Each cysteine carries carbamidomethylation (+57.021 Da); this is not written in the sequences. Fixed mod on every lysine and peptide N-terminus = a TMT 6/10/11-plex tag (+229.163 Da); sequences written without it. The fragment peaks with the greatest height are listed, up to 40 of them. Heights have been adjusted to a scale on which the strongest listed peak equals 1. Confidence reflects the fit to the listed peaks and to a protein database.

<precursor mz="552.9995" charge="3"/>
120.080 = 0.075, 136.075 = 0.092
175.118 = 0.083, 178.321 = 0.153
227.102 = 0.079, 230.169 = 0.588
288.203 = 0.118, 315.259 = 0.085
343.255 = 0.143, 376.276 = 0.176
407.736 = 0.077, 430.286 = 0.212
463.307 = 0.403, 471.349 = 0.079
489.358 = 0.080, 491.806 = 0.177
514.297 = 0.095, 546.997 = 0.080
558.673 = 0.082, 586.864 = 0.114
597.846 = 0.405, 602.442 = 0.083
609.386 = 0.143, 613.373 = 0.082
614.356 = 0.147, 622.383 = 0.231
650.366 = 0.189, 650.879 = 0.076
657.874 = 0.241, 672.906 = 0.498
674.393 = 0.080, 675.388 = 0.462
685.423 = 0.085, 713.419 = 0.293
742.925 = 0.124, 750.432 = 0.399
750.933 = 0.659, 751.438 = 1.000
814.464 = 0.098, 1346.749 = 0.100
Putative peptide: LSPWIRPDSK (prob. 0.99)
PTMs: only the fixed ones
Monoisotopic mass: 1655.9765 Da
Intensity explained: 44%
Backbone bonds with an ion: 6 of 9
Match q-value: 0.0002
Organism: Homo sapiens
Observed mass: 1655.977 Da
Ion assignments: tag ion 230.169; a1 315.259; b1 343.255; y1 376.276; y5-NH3(2+) 407.736; b2 430.286; y2 463.307; b6(2+) 491.806; prec-H2O(3+) 546.997; b8(2+) 597.846; y8(2+) 614.356; y9(2+) 657.874; y4 675.388; a4 685.423; b4 713.419; y5-NH3 814.464

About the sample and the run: Sample species: Homo sapiens. Digestion was done with trypsin. Acquisition: HCD on Orbitrap Fusion Lumos.